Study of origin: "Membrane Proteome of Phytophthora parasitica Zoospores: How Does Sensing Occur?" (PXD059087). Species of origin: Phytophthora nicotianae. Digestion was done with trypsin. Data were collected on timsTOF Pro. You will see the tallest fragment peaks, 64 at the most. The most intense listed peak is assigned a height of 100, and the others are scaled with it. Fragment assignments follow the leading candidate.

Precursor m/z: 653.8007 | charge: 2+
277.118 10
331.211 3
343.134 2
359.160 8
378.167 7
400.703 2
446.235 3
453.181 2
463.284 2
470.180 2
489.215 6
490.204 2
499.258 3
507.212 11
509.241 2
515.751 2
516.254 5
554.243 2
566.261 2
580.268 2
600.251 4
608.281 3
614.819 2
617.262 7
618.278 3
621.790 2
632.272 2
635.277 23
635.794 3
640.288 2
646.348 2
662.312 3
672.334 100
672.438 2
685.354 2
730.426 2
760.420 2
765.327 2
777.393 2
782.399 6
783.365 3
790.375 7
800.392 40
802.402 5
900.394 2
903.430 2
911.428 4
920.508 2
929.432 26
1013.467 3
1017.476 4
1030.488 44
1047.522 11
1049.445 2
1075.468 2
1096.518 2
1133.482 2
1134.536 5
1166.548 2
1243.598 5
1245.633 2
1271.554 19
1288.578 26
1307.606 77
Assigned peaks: 331.21 -> y3; 446.24 -> y4; 672.33 -> y6; 800.39 -> y7; 400.70 -> y7^2; 929.43 -> y8; 1030.49 -> y9; 515.75 -> y9^2; 580.27 -> y10^2; 277.12 -> b2; 378.17 -> b3; 507.21 -> b4; 635.28 -> b5; 1075.47 -> b9; 782.40 -> y7-18; 783.37 -> y7-17; 911.43 -> y8-18; 1013.47 -> y9-17; 617.26 -> b5-18; 359.16 -> internal-TEQ
Sequences that fit: {"FETEQPEDVGR": "99%"}
Modified residues: none
Molecular formula: C55H83N15O22
Calculated mass: 1305.5837 Da
Precursor mass error: +2.4 ppm
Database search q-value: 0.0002
Precursor neutral mass: 1305.587 Da
Residues the ladder does not order: P6-E7, G10-R11